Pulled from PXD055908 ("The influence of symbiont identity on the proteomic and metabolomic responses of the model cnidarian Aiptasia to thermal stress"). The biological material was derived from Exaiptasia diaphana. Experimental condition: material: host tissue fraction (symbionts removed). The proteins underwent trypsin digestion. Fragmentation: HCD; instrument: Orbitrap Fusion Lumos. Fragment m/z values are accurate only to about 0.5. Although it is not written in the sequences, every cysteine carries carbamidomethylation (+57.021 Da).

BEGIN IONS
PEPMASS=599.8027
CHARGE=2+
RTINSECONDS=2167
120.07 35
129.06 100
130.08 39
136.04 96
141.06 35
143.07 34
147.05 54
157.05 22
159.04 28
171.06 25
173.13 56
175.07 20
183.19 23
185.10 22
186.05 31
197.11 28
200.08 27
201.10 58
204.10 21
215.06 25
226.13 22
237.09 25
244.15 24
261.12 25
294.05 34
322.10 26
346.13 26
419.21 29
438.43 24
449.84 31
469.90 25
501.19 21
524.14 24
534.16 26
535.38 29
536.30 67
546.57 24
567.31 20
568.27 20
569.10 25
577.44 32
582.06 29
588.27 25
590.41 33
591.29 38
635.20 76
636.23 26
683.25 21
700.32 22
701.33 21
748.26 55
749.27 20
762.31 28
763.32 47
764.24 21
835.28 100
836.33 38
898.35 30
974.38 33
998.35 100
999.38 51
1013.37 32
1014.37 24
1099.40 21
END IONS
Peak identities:
* 129.06 = y1-H2O
* 136.04 = immonium Y
* 147.05 = y1
* 173.13 = a2
* 186.05 = y2-H2O
* 201.10 = b2
* 204.10 = y2
* 261.12 = y3
* 346.13 = b3-H2O
* 419.21 = y5
* 534.16 = y6
* 590.41 = precursor-H2O++
* 635.20 = y7
* 636.23 = y7 isotope
* 748.26 = y8
* 749.27 = y8 isotope
* 762.31 = b7-H2O
* 835.28 = y9
* 836.33 = y9 isotope
* 998.35 = y10
* 999.38 = y10 isotope
* 1099.40 = y11
Call: VTYSLTDSAGGK
Chance of being right: 99%
Calculated monoisotopic mass: 1197.5877 Da; Share of listed intensity explained: 48%; Bond coverage: 10 of 11; Protein match: Uncharacterized protein (A0A913X7I8); Location: 2916-2927; Organism: Exaiptasia diaphana; Order not fixed by the main ion series: S8-A9